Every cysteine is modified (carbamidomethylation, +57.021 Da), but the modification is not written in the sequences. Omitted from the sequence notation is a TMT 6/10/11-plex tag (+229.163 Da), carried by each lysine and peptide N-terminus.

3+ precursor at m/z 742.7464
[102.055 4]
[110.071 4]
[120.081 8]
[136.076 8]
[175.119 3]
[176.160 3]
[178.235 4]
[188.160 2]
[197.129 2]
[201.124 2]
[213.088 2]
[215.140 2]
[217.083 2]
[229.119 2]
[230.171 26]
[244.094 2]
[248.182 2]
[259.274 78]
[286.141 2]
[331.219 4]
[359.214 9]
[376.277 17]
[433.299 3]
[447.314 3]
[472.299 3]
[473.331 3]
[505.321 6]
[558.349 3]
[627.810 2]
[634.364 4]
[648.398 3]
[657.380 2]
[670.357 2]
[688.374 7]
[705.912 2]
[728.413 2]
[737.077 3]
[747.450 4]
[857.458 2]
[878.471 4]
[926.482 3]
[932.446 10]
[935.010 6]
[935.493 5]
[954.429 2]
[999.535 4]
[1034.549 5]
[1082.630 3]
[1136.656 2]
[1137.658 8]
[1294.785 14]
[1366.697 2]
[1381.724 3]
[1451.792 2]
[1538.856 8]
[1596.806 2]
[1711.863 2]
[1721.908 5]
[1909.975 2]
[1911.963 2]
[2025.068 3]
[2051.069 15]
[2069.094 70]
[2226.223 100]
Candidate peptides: no peptide assigned

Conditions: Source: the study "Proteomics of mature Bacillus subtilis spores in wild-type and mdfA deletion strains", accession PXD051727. The sample was taken from Bacillus subtilis PY79. Digestion of the proteins employed trypsin. The experiment used Orbitrap Fusion as its mass spectrometer.